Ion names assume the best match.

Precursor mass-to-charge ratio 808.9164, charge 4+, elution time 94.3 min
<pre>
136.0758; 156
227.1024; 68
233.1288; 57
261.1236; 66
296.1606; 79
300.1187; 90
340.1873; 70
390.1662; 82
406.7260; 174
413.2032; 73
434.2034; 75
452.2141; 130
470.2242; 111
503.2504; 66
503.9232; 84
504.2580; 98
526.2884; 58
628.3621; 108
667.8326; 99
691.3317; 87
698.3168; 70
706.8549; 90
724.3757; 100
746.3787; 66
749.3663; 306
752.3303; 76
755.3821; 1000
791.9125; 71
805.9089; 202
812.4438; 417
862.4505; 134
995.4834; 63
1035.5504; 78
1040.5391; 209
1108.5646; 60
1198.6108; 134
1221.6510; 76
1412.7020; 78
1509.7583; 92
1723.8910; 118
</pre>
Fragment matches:
136.0758: immonium Y
227.1024: internal PE
233.1288: a2+
261.1236: b2+
296.1606: internal PPT
300.1187: internal PSD
340.1873: internal PEL
390.1662: b3+
406.7260: y7++
413.2032: internal LPSD
470.2242: internal PPTSS
503.2504: b4+
503.9232: y14+++
504.2580: y14+++ 13C
526.2884: internal PSDLL
628.3621: y5+
706.8549: y13++
746.3787: y14-H2O++
749.3663: b13++
755.3821: y14++
805.9089: b14++
812.4438: y7+
862.4505: b15++
1040.5391: y9+
1198.6108: b10+
1412.7020: y13+
1509.7583: y14+
1723.8910: b15+
Suggested sequence: YPELPAREELPSDLLPPTSSPMPSPMPRK (prob. 90%)
Elemental formula: C144H230N36O44S2; Calculated mass: 3231.6308 Da; Precursor mass error: +1.8 ppm; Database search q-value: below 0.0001; Observed mass: 3231.636 Da

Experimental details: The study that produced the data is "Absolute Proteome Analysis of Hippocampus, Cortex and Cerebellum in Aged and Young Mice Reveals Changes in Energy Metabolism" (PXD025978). The sample was prepared from Mus musculus. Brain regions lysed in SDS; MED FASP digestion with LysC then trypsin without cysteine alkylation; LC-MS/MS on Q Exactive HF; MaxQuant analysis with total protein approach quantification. The sample: strain: C57BL/10J; extract: SDS lysate, MED FASP LysC and trypsin digest. Digestion enzyme: trypsin. The spectra come from Q Exactive HF, and fragmentation was by HCD.